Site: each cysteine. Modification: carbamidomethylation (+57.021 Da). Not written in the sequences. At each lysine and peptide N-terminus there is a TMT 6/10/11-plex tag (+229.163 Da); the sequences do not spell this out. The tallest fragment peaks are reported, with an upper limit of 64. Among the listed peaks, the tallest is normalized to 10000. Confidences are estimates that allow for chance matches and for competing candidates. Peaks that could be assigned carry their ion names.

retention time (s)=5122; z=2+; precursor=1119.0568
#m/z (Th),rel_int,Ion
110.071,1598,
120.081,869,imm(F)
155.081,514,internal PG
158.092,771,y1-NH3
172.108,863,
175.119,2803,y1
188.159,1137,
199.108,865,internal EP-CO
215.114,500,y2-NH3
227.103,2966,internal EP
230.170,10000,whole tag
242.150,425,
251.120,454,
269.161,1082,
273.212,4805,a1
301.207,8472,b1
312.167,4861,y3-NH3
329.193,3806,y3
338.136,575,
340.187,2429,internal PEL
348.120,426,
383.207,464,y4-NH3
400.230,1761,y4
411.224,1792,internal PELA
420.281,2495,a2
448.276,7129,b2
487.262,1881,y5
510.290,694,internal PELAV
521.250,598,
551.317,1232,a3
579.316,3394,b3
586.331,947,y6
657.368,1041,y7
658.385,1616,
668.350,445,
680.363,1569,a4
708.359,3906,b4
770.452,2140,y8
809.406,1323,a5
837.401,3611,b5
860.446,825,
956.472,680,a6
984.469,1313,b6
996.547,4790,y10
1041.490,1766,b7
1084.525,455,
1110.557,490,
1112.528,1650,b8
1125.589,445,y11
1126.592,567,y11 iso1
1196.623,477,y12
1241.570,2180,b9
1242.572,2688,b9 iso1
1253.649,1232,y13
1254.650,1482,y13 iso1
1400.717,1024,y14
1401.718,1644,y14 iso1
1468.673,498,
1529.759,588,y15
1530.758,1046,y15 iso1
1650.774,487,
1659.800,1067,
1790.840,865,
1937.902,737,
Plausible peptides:
1. AFMEEFGAEPELAVSAPGR (confidence 99%)
Calculated monoisotopic mass: 2236.1037 Da | Error: -2.1 ppm | Share of listed intensity explained: 88% | Backbone bonds with an ion: 16 of 18 | Organism: Mus musculus

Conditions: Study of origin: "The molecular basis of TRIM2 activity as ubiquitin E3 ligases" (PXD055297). Species in the dataset: Homo sapiens and Mus musculus. Cleavage enzyme: trypsin. Method used for fragmentation: HCD.